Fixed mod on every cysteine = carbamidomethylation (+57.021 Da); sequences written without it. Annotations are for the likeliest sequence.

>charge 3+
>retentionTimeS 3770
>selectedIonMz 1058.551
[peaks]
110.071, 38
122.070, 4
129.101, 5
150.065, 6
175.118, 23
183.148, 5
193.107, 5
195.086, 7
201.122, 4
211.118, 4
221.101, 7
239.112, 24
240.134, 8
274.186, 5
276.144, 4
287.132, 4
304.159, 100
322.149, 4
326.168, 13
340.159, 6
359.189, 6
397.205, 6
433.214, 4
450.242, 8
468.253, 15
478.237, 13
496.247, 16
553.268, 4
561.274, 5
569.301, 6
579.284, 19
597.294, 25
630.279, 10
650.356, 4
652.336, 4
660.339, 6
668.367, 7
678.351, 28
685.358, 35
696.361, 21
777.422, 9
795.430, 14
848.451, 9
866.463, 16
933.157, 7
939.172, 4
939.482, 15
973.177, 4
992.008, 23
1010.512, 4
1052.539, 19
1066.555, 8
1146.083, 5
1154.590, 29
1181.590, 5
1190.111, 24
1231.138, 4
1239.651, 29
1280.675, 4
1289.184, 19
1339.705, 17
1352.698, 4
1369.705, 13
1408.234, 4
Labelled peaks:
110.071 Imm-H
175.118 y1
201.122 SL internal
211.118 TH-CO internal
221.101 TH-H2O internal
239.112 TH internal
240.134 b3-H2O
287.132 y2-NH3
304.159 y2
322.149 THT-H2O internal
326.168 PID internal
340.159 THT internal
359.189 b4
397.205 APID internal
468.253 a5
478.237 b5-H2O
496.247 b5
569.301 a6
579.284 b6-H2O
597.294 b6
630.279 y5
668.367 a7
678.351 b7-H2O
685.358 y12++
696.361 b7
777.422 b8-H2O
795.430 b8
848.451 b9-H2O
866.463 b9
992.008 y18++
1052.539 precursor-H2O+++
1146.083 y21-NH3++
1154.590 y21++
1181.590 y22-NH3++
1190.111 y22++
1231.138 y23-NH3++
1239.651 y23++
1289.184 y24++
1339.705 y25++
1369.705 y12
1408.234 y26++
Candidates: {"GSLTHTVVAPIDIAKGEDGVLNVTRPNDER": "90%"}
Formula: C135H225N41O47 | Protein: Large ribosomal subunit protein uL6 (rplF, P46786) | Taxon: Streptomyces coelicolor | Measured neutral mass: 3172.631 Da

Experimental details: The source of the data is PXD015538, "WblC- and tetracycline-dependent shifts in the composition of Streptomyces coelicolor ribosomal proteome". Organism of origin: Streptomyces coelicolor A3(2). The enzyme used for digestion was trypsin. Which instrument and fragmentation? Q Exactive and HCD.